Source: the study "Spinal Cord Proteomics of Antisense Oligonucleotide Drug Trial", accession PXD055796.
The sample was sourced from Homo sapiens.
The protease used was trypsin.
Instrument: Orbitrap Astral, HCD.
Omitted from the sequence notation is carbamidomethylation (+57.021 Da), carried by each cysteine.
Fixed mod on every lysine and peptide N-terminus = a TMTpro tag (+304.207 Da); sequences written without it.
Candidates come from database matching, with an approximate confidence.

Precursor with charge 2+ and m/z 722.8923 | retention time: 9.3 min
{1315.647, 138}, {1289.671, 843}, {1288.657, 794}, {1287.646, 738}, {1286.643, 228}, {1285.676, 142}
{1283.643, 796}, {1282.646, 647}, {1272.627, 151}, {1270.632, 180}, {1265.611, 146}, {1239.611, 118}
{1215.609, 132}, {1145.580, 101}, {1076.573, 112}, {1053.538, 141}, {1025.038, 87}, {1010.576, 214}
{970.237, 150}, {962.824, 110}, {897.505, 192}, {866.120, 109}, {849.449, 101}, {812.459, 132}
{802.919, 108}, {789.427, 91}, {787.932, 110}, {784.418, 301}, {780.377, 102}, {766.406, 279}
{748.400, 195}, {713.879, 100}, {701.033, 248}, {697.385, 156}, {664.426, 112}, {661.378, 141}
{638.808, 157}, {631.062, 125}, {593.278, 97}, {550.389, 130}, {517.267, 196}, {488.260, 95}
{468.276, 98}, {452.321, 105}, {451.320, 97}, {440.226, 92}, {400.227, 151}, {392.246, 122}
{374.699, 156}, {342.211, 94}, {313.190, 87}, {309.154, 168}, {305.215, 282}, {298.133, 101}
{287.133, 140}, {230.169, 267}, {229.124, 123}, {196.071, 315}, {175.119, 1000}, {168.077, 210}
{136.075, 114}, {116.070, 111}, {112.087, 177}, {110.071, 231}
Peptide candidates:
#1 SGFTSLLMER	0.99
Calculated mass: 1443.7716 Da; Error: -1.1 ppm; Intensity explained: 27%; Backbone bonds with an ion: 7 of 9; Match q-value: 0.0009; Observed mass: 1443.770 Da
Peak identities: imm(R-NH3) = 112.087; y1 = 175.119; y2-NH3 = 287.133; intact tag = 305.215; y6²⁺ = 374.699; b1 = 392.246; y5 = 661.378; b4 = 697.385; precursor-H2O²⁺ = 713.879; y6 = 748.400; b5-H2O = 766.406; b5 = 784.418; y7 = 849.449; b6 = 897.505; b7 = 1010.576; y9 = 1053.538